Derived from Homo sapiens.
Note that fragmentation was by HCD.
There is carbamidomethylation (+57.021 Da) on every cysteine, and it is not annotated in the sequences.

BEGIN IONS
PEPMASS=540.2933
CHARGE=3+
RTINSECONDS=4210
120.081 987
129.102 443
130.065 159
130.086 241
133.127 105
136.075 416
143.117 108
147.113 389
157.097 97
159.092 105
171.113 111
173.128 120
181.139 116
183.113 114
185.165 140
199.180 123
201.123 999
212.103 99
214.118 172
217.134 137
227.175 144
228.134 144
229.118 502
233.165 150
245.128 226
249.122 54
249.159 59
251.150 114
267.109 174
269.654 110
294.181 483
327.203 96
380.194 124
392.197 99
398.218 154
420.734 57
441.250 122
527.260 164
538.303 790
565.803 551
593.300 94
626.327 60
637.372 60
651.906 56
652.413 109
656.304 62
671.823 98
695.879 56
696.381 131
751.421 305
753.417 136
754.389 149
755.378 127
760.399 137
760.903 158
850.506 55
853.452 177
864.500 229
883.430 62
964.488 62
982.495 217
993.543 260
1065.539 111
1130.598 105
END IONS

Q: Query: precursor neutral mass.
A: 1617.858 Da, found by subtracting 1.00728 from the m/z and multiplying the difference by 3.

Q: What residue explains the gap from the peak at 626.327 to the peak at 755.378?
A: The observed gap, 129.051, agrees with the residue mass of glutamate (E), 129.043.

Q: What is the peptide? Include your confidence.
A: VEFLHELNVPFFK
P(correct): 99%
Runners-up: -

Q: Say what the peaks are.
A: 147.113 y_1, 294.181 y_2, 441.250 y_3, 538.303 y_4, 269.654 y_4²⁺, 637.372 y_5, 751.421 y_6, 864.500 y_7, 993.543 y_8, 1130.598 y_9, 565.803 y_9²⁺, 695.879 y_11²⁺, 760.399 y_12²⁺, 229.118 b_2, 626.327 b_5, 755.378 b_6, 982.495 b_8, 129.102 y_1-H2O, 130.086 y_1-NH3, 964.488 b_8-H2O, 201.123 a_2, 214.118 internal NV, 217.134 internal PF-CO, 228.134 internal LN, 245.128 internal PF, 251.150 internal LH, 267.109 internal HE, 327.203 internal LNV, 380.194 internal LHE, 392.197 internal PFF, 398.218 internal FLH, 527.260 internal EFLH, 120.081 imm. F, 760.903 y_12²⁺+i

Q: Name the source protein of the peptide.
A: N-acetylneuraminate-9-phosphate synthase (NANS, Q9NR45), residues 119 to 131.

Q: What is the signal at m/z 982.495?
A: m/z: 982.495 | Ion: b_8 | Description: the first 8 residues (VEFLHELN), charge 1+

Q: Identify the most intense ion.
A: m/z 201.123 is assigned as a_2, that is, the first 2 residues (VE), charge 1+, minus CO.